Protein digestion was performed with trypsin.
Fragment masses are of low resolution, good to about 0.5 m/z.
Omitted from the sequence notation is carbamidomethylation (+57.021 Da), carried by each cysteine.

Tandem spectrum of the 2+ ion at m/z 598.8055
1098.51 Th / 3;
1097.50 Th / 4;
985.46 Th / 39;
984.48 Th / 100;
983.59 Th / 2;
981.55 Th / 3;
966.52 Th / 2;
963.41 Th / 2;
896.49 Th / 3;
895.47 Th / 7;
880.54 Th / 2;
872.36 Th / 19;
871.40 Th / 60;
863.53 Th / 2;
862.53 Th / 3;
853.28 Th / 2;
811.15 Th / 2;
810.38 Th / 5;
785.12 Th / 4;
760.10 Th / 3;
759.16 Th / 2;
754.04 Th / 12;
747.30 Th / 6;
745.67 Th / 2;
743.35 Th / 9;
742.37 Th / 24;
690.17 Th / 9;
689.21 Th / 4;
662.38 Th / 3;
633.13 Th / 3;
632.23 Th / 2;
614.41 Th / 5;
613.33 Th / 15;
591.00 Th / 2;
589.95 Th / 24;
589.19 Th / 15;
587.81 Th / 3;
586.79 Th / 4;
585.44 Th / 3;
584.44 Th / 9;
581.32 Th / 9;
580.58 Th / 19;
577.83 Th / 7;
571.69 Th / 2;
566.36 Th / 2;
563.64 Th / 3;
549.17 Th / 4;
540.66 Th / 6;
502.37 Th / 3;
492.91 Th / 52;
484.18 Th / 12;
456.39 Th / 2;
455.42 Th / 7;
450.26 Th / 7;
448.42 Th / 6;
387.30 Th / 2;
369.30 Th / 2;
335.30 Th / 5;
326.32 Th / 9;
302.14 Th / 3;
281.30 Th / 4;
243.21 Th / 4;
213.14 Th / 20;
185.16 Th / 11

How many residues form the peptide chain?
10 residues long.

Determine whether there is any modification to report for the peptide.
No, none to report.

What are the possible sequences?
VLIEEYDTSK [99%]

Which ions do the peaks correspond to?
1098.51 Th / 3 y9 13C;
1097.50 Th / 4 y9;
985.46 Th / 39 y8 13C;
984.48 Th / 100 y8;
983.59 Th / 2 unassigned;
981.55 Th / 3 unassigned;
966.52 Th / 2 y8-H2O;
963.41 Th / 2 b8;
896.49 Th / 3 unassigned;
895.47 Th / 7 unassigned;
880.54 Th / 2 unassigned;
872.36 Th / 19 y7 13C;
871.40 Th / 60 y7;
863.53 Th / 2 b7 13C;
862.53 Th / 3 b7;
853.28 Th / 2 unassigned;
811.15 Th / 2 unassigned;
810.38 Th / 5 unassigned;
785.12 Th / 4 unassigned;
760.10 Th / 3 unassigned;
759.16 Th / 2 unassigned;
754.04 Th / 12 unassigned;
747.30 Th / 6 b6;
745.67 Th / 2 unassigned;
743.35 Th / 9 y6 13C;
742.37 Th / 24 y6;
690.17 Th / 9 unassigned;
689.21 Th / 4 unassigned;
662.38 Th / 3 unassigned;
633.13 Th / 3 unassigned;
632.23 Th / 2 unassigned;
614.41 Th / 5 y5 13C;
613.33 Th / 15 y5;
591.00 Th / 2 unassigned;
589.95 Th / 24 prec-H2O²⁺;
589.19 Th / 15 unassigned;
587.81 Th / 3 unassigned;
586.79 Th / 4 unassigned;
585.44 Th / 3 b5 13C;
584.44 Th / 9 b5;
581.32 Th / 9 unassigned;
580.58 Th / 19 unassigned;
577.83 Th / 7 unassigned;
571.69 Th / 2 unassigned;
566.36 Th / 2 b5-H2O;
563.64 Th / 3 unassigned;
549.17 Th / 4 unassigned;
540.66 Th / 6 unassigned;
502.37 Th / 3 unassigned;
492.91 Th / 52 y8²⁺;
484.18 Th / 12 unassigned;
456.39 Th / 2 b4 13C;
455.42 Th / 7 b4;
450.26 Th / 7 y4;
448.42 Th / 6 unassigned;
387.30 Th / 2 unassigned;
369.30 Th / 2 unassigned;
335.30 Th / 5 y3;
326.32 Th / 9 b3;
302.14 Th / 3 unassigned;
281.30 Th / 4 unassigned;
243.21 Th / 4 unassigned;
213.14 Th / 20 b2;
185.16 Th / 11 a2

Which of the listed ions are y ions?
y3, y4, y5, y6, y7, y8 and y9.